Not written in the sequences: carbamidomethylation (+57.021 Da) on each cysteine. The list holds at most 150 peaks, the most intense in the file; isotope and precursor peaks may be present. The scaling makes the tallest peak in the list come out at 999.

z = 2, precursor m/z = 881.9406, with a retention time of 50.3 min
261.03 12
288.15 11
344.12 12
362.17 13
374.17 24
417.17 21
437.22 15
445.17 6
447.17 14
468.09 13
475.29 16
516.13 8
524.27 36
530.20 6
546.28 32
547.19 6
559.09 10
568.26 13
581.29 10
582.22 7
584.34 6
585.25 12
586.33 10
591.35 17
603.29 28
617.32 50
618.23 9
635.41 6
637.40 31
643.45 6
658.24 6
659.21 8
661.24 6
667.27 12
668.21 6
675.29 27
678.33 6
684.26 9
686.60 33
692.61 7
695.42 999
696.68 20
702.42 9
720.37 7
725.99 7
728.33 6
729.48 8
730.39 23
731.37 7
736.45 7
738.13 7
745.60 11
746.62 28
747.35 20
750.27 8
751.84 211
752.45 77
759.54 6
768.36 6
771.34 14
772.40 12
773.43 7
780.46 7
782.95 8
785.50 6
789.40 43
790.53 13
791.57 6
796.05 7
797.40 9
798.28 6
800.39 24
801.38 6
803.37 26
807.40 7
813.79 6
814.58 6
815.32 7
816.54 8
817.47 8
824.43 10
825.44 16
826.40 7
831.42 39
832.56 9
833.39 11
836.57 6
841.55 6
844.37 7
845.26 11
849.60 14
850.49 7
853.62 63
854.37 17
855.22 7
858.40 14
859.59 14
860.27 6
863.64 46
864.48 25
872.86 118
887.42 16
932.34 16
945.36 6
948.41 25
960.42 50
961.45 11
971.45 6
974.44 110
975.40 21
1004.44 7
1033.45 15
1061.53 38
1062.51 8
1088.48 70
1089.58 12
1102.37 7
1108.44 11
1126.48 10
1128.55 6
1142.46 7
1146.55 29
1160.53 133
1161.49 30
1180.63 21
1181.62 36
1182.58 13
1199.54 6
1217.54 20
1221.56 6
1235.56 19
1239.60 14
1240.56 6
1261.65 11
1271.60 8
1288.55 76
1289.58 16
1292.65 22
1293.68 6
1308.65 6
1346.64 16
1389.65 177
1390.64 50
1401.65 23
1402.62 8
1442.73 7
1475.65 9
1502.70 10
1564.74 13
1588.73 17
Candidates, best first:
1) PTYLQWSSYLSYVR (99%)
Modified residues: none
Chemical formula: C84H119N19O23
Calculated monoisotopic mass: 1761.8726 Da
Mass error: -3.4 ppm
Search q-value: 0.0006
Neutral mass: 1761.867 Da
Cleavage: one end was not made by the enzyme
Residues the ladder does not order: P1-Y3, S11-R14
Peak identities: 524.27 y4, 637.40 y5, 800.39 y6, 974.44 y8, 1160.53 y9, 1288.55 y10, 1401.65 y11, 603.29 b5, 789.40 b6, 872.86 precursor-H2O 2+, 790.53 b6 iso1, 801.38 y6 iso1, 975.40 y8 iso1, 1161.49 y9 iso1, 1289.58 y10 iso1, 1402.62 y11 iso1

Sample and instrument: The sample: run type: standard; material: synthetic tryptic peptide pool. Which instrument and fragmentation? Orbitrap Fusion ETD and CID. The fragment scans are low resolution (about ±0.5 m/z). The sample consists of synthetic peptides.